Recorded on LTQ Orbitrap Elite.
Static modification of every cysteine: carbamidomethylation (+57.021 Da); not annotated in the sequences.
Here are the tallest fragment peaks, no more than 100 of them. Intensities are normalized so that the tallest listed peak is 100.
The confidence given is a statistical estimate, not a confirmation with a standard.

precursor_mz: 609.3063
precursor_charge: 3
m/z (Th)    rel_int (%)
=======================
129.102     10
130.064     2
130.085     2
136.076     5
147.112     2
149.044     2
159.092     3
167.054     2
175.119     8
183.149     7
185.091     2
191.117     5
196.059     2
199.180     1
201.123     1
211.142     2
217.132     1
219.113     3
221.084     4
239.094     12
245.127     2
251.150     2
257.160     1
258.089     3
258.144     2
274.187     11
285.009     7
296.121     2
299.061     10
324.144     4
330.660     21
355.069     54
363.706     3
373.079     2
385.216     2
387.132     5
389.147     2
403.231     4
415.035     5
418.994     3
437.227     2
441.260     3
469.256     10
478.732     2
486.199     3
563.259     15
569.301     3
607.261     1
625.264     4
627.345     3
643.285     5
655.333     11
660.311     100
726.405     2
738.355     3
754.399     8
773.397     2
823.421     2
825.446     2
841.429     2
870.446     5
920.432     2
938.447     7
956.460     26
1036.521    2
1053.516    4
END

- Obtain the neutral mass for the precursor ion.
  1824.897 Da, calculated as (m/z − 1.00728) × 3.

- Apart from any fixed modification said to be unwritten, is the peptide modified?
  No, there is none to report.

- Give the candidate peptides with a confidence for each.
  1. AFIHWVSDPLPCEVR, probability 99%

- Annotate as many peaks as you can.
  175.119	y1
274.187	y2
403.231	y3
563.259	y4
660.311	y5
330.660	y5(2+)
773.397	y6
870.446	y7
219.113	b2
469.256	b4
655.333	b5
754.399	b6
841.429	b7
956.460	b8
478.732	b8(2+)
1053.516	b9
257.160	y2-NH3
385.216	y3-H2O
643.285	y5-NH3
823.421	b7-H2O
938.447	b8-H2O
191.117	a2
441.260	a4
627.345	a5
726.405	a6
183.149	internal-PL-CO
211.142	internal-PL
251.150	internal-IH
258.089	internal-PC
324.144	internal-HW
387.132	internal-PCE
389.147	internal-CEV
437.227	internal-IHW
486.199	internal-PCEV
159.092	immonium W

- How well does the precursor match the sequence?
  The expected m/z is 609.3067, making the error -0.6 ppm.